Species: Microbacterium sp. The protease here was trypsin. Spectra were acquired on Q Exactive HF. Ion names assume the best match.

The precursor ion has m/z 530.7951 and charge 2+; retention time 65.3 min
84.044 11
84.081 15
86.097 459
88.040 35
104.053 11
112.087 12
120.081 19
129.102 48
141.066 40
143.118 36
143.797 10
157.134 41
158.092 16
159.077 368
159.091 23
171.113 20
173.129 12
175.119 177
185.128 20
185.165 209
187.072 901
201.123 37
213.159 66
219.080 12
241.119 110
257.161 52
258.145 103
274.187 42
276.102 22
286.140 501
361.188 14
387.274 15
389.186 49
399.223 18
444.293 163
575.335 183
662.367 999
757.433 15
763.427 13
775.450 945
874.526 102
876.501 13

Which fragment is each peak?
175.119 = y1+, 274.187 = y2+, 387.274 = y3+, 444.293 = y4+, 575.335 = y5+, 662.367 = y6+, 775.450 = y7+, 874.526 = y8+, 187.072 = b2+, 286.140 = b3+, 399.223 = b4+, 158.092 = y1-NH3+, 257.161 = y2-NH3+, 757.433 = y7-H2O+, 88.040 = a1+, 159.077 = a2+, 258.145 = a3+, 143.118 = internal AV-CO, 171.113 = internal AV, 173.129 = internal IS-CO, 185.165 = internal VI-CO, 201.123 = internal IS, 213.159 = internal VI, 219.080 = internal SM, 276.102 = internal SMG, 389.186 = internal ISMG, 86.097 = L/I immonium, 104.053 = M immonium, 112.087 = R-NH3 immonium

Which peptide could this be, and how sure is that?
#1 DAVISMGIVR	99%